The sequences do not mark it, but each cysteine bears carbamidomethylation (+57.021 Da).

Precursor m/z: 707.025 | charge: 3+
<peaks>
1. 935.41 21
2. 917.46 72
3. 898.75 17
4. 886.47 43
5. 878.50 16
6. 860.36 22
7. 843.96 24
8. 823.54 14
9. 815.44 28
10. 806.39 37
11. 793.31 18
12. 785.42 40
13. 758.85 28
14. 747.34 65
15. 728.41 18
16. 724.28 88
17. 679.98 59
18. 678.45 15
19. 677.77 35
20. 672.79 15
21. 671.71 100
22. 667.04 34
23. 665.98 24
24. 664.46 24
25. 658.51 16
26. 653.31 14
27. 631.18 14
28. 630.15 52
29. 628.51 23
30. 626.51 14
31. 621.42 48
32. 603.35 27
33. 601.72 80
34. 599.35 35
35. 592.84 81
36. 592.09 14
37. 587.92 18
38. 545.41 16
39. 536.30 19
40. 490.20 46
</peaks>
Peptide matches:
#1 RGGGGPGGGAPGGPGLGLGSLGEER [probable]
Theoretical neutral mass: 2118.0566 Da
Cleavage: one end was not made by the enzyme
Residues the ladder does not order: R1-G9, P11-G12, P14-G15, G19-S20, E23-R25
Peak annotations: {"490.20": "y4", "603.35": "y5", "747.34": "y7", "917.46": "y9", "592.84": "y12^2+", "621.42": "y13^2+", "653.31": "b9", "724.28": "b10", "878.50": "b12", "935.41": "b13", "545.41": "b15^2+", "601.72": "b16^2+", "630.15": "b17^2+", "758.85": "b20^2+", "815.44": "b21^2+", "843.96": "b22^2+", "536.30": "b15-H2O^2+", "860.36": "y8 or b12-H2O"}

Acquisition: Species in the dataset: Mus musculus and Rattus norvegicus. Conditions of this sample: method: Orbitrap Elite, nanoLC-MS/MS, CID top-10, positive; genotype: wild type; treatment: affinity purification with anti-GluA1-4 antibody mix. Proteins were proteolysed with trypsin. Fragmentation technique: CID. Expect fragment mass errors of up to 0.5 m/z.